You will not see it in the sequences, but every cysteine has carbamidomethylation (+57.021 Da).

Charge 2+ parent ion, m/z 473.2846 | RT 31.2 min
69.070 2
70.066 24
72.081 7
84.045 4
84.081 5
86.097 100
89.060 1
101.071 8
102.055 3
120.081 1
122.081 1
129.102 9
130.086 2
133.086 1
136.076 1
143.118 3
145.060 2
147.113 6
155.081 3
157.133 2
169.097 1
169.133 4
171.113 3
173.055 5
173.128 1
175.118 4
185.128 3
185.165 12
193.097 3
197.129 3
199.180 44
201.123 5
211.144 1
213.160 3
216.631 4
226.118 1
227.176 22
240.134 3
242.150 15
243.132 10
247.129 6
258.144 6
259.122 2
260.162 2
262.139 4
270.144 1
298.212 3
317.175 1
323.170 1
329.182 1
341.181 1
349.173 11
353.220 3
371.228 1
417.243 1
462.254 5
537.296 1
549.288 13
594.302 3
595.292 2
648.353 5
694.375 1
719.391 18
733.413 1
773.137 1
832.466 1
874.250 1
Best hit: ILAVSLSDK
Confidence in the match: almost certain, 99%
PTMs: none
Elemental formula: C42H76N10O14
Monoisotopic mass: 944.5542 Da
Precursor mass error: +0.4 ppm
Share of listed intensity explained: 65%
Backbone bonds with an ion: 8 of 8
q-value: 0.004
Specificity: one end was not made by the enzyme
Order not shown by the fragments: none
Annotation: 147.113 = y1 | 262.139 = y2 | 349.173 = y3 | 462.254 = y4 | 549.288 = y5 | 648.353 = y6 | 719.391 = y7 | 832.466 = y8 | 227.176 = b2 | 298.212 = b3 | 129.102 = y1-18 | 130.086 = y1-17 | 199.180 = a2 | 143.118 = internal AV-28 | 157.133 = internal LA-28 | 171.113 = internal AV | 173.128 = internal SL-28 | 185.128 = internal LA | 201.123 = internal SL | 240.134 = internal AVS-18 | 258.144 = internal AVS | 371.228 = internal LAVS | 72.081 = V immonium | 84.081 = K-17 immonium | 86.097 = L/I immonium

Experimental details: The sample comes from Mus musculus. The sample: strain: C57BL/6; material: knee joint cartilage; health: osteoarthritis (anterior cruciate ligament transection). The digesting enzyme was trypsin. Instrument = Q Exactive HF.